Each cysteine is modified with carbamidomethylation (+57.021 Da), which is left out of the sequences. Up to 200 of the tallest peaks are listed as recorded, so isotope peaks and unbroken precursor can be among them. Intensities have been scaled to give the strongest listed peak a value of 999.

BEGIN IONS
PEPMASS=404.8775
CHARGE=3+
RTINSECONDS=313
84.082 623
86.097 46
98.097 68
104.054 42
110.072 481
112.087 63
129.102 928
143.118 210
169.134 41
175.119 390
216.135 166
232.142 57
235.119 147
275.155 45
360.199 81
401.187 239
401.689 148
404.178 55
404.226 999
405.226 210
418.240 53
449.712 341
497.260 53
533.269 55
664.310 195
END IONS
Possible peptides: {"SKVPHMDKDR": "99%"}
Mass error: +2.1 ppm; Backbone bonds with an ion: 7 of 9; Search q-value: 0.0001; Neutral mass: 1211.611 Da
Identified fragments: 175.119 [y(1)] | 418.240 [y(3)] | 533.269 [y(4)] | 664.310 [y(5)] | 401.187 [y(6)^2] | 449.712 [y(7)^2] | 216.135 [b(2)] | 235.119 [PH internal] | 84.082 [imm. K-NH3] | 104.054 [imm. M] | 110.072 [imm. H] | 112.087 [imm. R-NH3] | 401.689 [y(6)^2 13C]

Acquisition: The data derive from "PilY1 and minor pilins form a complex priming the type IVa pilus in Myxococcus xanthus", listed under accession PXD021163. Species: Myxococcus xanthus DK 1622. Sample details: strain: DK1622 derivative. For digestion, trypsin was used. The peptides were measured on Q Exactive.